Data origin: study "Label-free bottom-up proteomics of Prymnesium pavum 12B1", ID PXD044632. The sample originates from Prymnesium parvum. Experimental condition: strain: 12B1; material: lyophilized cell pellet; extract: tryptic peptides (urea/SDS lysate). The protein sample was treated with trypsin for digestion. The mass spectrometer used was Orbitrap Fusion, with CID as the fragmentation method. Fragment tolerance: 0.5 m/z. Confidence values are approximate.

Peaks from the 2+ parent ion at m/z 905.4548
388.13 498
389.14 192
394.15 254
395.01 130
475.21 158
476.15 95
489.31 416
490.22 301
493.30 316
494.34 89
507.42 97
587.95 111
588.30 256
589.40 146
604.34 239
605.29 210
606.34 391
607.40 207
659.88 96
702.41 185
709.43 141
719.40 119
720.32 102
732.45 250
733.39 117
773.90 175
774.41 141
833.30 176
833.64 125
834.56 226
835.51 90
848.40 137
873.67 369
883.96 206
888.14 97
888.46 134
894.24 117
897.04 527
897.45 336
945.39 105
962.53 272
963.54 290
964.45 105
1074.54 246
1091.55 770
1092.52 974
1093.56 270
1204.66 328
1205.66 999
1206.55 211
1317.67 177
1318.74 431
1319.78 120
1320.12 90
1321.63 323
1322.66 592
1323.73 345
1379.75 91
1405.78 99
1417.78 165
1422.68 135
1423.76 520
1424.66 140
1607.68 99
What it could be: {"TYEVLIEETKDTPSGK": "99%"}
Modifications: none; Precursor error: -5.2 ppm; From protein: sulfate adenylyltransferase (AB1Y20_018687, A0AB34JS56); Location: 262-277; Observed mass: 1808.895 Da; Order not shown by the fragments: T1-E3, E8-T9, P13-K16
Interpreted peaks: y10 at 1091.55, y4 at 388.13, y5 at 489.31, b5 at 606.34, y11 at 1204.66, b11 at 1321.63, b4 at 493.30, y9 at 962.53, b5-H2O at 588.30, b3 at 394.15, y7 at 732.45, y10-NH3 at 1074.54, y6 at 604.34, b5 isotope at 607.40, y12 at 1317.67, b4-H2O at 475.21, b7 at 848.40, b12 at 1422.68, b6 at 719.40, y7 isotope at 733.39, b12-NH3 at 1405.78, b4 isotope at 494.34